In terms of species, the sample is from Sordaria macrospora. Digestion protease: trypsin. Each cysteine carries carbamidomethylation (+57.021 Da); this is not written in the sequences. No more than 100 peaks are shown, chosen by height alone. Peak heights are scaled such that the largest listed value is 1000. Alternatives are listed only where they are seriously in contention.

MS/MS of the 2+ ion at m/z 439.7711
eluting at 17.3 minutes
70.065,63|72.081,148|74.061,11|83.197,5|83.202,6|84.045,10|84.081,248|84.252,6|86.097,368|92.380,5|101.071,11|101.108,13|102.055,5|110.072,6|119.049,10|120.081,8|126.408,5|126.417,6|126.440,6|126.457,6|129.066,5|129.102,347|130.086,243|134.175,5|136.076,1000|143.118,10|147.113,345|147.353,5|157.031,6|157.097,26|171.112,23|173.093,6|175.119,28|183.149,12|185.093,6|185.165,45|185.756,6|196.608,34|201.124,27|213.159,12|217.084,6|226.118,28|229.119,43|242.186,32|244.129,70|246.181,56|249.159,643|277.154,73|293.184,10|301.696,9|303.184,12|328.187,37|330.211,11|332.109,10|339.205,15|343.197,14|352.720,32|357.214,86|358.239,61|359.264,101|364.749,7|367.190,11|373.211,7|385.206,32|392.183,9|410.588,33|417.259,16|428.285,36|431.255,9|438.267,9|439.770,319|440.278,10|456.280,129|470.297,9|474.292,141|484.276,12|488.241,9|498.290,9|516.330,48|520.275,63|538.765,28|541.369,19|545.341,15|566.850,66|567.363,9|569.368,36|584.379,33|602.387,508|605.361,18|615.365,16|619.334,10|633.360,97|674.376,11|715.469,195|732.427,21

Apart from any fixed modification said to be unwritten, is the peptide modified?
No.

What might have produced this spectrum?
YLKDLVK
Confidence in the match: very strong, 99%
Lower-ranked matches: none in contention

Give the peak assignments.
136.076 (Y immonium), 249.159 (a2), 602.387 (y5), 86.097 (L/I immonium), 129.102 (y1-H2O), 147.113 (y1), 439.770 (precursor(2+)), 84.081 (K-NH3 immonium), 130.086 (y1-NH3), 715.469 (y6), 72.081 (V immonium), 474.292 (y4), 456.280 (y4-H2O), 359.264 (y3), 633.360 (b5), 357.214 (LKD internal), 277.154 (b2), 244.129 (KD internal), 520.275 (b4), 358.239 (y6(2+)), 246.181 (y2), 185.165 (LV-CO internal), 229.119 (DL internal), 328.187 (DLV internal), 584.379 (y5-H2O), 242.186 (LK internal), 201.124 (DL-CO internal), 732.427 (b6), 101.108 (K immonium), 213.159 (LV internal), 293.184 (y5-NH3(2+)), 470.297 (LKDL internal), 301.696 (y5(2+)), 431.255 (precursor-NH3(2+))

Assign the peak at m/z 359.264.
The annotation at m/z 359.264 is y3, which stands for the last 3 residues (LVK), charge 1+.

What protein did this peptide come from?
Importin N-terminal domain-containing protein (SMACR_03371, A0A8S8ZXC8), residues 248 to 254.

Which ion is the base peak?
The peak at m/z 136.076 is the ion Y immonium, which here means the immonium ion of tyrosine.